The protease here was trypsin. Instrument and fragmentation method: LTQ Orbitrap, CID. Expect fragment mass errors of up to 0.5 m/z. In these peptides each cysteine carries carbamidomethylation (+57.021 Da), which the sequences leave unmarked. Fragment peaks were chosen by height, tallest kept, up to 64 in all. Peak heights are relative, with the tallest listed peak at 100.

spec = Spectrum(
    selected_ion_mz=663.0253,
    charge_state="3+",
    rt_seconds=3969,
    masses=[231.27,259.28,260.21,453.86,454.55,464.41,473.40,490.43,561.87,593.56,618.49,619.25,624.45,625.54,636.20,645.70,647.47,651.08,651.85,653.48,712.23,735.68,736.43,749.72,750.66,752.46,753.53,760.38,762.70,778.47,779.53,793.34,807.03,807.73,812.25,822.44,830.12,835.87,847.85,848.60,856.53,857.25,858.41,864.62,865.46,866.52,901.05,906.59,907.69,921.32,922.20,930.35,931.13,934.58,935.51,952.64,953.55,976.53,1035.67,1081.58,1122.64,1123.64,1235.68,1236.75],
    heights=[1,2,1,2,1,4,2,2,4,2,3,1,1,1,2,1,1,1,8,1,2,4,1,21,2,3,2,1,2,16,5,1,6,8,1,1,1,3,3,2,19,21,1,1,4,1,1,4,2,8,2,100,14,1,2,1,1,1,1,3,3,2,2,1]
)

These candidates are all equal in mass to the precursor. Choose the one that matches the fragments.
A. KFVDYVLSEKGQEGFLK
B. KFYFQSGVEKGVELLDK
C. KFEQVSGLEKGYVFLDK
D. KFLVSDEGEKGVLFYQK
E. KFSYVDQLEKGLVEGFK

It's A: KFVDYVLSEKGQEGFLK.

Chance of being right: 99%
Ions assigned: 464.41: y4+, 778.47: y7+, 906.59: y8+, 453.86: y8++, 1122.64: y10+, 561.87: y10++, 1235.68: y11+, 618.49: y11++, 749.72: y13++, 807.03: y14++, 856.53: y15++, 930.35: y16++, 490.43: b4+, 752.46: b6+, 865.46: b7+, 1081.58: b9+, 762.70: b13++, 753.53: b6+ iso1, 779.53: y7+ iso1, 866.52: b7+ iso1, 907.69: y8+ iso1, 1123.64: y10+ iso1, 1236.75: y11+ iso1